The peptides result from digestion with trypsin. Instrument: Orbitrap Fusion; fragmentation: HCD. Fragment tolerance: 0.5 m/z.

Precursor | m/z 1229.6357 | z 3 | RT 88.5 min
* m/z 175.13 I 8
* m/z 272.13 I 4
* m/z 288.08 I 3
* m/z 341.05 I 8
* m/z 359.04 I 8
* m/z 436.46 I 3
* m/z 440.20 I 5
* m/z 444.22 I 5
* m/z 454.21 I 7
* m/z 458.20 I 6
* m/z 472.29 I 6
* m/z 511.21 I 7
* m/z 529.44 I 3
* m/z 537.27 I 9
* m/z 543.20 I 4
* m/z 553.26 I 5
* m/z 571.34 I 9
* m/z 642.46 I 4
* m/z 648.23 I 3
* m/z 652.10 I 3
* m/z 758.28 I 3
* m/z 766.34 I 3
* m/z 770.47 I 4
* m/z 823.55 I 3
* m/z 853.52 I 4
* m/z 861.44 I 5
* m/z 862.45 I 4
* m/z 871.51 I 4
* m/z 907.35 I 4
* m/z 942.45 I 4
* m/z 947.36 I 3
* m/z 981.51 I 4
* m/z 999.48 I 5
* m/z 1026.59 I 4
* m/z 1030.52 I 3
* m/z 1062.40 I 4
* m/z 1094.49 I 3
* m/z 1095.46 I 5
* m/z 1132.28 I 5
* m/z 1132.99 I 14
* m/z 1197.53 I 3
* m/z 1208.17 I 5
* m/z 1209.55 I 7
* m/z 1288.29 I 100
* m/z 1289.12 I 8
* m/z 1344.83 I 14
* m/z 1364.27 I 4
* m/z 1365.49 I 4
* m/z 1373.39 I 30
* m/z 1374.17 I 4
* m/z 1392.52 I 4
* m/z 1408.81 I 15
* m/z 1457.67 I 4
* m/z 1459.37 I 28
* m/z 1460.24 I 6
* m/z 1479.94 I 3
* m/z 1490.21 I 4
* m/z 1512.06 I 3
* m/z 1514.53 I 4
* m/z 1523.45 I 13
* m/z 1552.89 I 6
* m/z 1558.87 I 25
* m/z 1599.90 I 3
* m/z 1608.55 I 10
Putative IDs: {"IASSIVAQTAGIPTLPWSGSGLRVDWQENDFSKR": 0.99}
Chemical formula: C164H256N46O51
Calculated monoisotopic mass: 3685.8853 Da
Share of listed intensity explained: 69%
Backbone bonds with an ion: 14 of 33
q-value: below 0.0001
Protein's organism: Mus musculus
Measured neutral mass: 3685.885 Da
Assigned peaks: 1288.29 -> y22++ | 1373.39 -> y24++ | 1459.37 -> y26++ | 1558.87 -> y28++ | 1408.81 -> y25++ | 1344.83 -> y23++ | 1132.99 -> y19++ or b23++ | 1523.45 -> y27++ | 1608.55 -> y29++ | 537.27 -> y4+ | 571.34 -> b6+ | 341.05 -> b4-H2O+ | 359.04 -> b4+ | 175.13 -> y1+ | 1209.55 -> y9+ | 454.21 -> b5-H2O+ | 472.29 -> b5+ | 999.48 -> b11+ | 553.26 -> b6-H2O+ | 981.51 -> b11-H2O+ | 272.13 -> b3+ | 942.45 -> b10+ | 642.46 -> b7+ | 770.47 -> b8+ | 1364.27 -> y24-H2O++ | 871.51 -> b9+ | 766.34 -> y6+